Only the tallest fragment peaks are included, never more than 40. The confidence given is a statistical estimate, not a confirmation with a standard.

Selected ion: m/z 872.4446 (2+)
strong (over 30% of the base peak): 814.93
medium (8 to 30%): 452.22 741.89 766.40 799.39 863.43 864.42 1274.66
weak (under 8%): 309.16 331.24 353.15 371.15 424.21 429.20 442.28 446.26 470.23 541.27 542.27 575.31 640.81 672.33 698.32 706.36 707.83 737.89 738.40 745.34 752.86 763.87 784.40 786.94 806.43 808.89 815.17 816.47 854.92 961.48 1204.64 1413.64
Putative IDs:
- DPGTVANKKEEEDLAK - 99%
Modified residues: none; Molecular formula: C73H122N20O29; Monoisotopic mass: 1742.8687 Da; Mass error: +3.4 ppm; Bonds covered: 12 of 15; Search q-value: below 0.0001; Residues the ladder does not order: N7-K8, K9-E11
Fragment annotation: 331.24 = y3 | 353.15 = b4-H2O | 371.15 = b4 | 429.20 = EDLA internal | 446.26 = y4 | 452.22 = b5-H2O | 470.23 = b5 | 541.27 = b6 | 575.31 = y5 | 640.81 = b12-H2O^2 | 698.32 = b13-H2O^2 | 737.89 = y13^2 | 763.87 = b14^2 | 766.40 = y14^2 | 799.39 = b15^2 | 806.43 = y15-NH3^2 | 814.93 = y15^2 | 863.43 = precursor-H2O^2 | 961.48 = y8 | 1274.66 = y11 | 1413.64 = b13

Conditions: Sample from Homo sapiens. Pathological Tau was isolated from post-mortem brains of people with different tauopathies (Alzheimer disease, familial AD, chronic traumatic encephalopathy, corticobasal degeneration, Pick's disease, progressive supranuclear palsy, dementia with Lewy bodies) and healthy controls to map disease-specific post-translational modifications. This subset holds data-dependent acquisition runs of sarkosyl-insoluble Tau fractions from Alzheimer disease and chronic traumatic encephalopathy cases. Sample conditions: material: cerebral cortex; clinical group: Alzheimer disease; extract: sarkosyl-insoluble fraction. Protease used: trypsin. MS instrument: timsTOF Pro.